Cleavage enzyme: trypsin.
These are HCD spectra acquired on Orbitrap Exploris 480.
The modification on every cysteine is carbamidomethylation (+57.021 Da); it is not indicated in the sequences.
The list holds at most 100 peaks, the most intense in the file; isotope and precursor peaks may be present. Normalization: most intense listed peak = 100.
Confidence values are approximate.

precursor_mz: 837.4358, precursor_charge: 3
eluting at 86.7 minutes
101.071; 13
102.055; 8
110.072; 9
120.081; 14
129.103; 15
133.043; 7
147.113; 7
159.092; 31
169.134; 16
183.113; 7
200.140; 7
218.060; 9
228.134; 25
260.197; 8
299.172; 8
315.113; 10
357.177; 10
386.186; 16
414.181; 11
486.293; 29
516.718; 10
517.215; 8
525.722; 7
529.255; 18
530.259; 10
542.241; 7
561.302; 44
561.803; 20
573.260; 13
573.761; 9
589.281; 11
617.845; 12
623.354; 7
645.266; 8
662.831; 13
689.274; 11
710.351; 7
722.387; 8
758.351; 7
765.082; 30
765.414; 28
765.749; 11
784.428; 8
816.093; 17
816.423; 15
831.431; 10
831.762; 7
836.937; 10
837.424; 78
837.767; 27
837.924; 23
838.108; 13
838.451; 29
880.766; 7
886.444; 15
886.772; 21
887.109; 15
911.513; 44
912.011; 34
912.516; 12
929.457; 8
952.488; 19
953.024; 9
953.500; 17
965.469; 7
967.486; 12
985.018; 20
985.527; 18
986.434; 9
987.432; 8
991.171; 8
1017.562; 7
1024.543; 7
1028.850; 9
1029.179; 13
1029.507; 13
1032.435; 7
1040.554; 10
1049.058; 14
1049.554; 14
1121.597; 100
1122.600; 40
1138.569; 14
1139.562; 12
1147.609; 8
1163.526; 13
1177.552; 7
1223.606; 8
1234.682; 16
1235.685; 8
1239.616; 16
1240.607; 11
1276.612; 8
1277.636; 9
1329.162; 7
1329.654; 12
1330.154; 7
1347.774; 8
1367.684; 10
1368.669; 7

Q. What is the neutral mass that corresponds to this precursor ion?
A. It comes to 2509.286 Da, via (m/z − 1.00728) × 3.

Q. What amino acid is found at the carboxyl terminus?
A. R = arginine.

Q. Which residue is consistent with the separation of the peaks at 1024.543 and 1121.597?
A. They sit 97.054 apart, and that matches proline (P) (residue mass 97.053).

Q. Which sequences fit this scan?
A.
* CGPVQM[Oxidation]PYTLLLPSSKEGLTFR - confident

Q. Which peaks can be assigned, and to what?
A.
y6 722.387
y9 1024.543
y10 1121.597
y10 2+ 561.302
y11 1234.682
y11 2+ 617.845
y12 1347.774
y16 2+ 911.513
y17 2+ 985.018
y18 2+ 1049.058
y20 3+ 765.082
b2 218.060
b3 315.113
b4 414.181
b5 542.241
b6 689.274
b10 1163.526
b11 1276.612
y17-CH4SO 2+ 953.024
y18-NH3 2+ 1040.554
b9-H2O 1032.435
b16-NH3 2+ 886.444
a1 133.043
a4 386.186
parent-H2O 3+ 831.431
imm Q 101.071
imm E 102.055
imm F 120.081
y10 2+ isotope 561.803
y20 3+ isotope 765.414
y20 3+ 2nd isotope 765.749
parent-H2O 3+ isotope 831.762
y16 2+ isotope 912.011
y16 2+ 2nd isotope 912.516
y17 2+ isotope 985.527
y18 2+ isotope 1049.554
y10 isotope 1122.600
y11 isotope 1235.685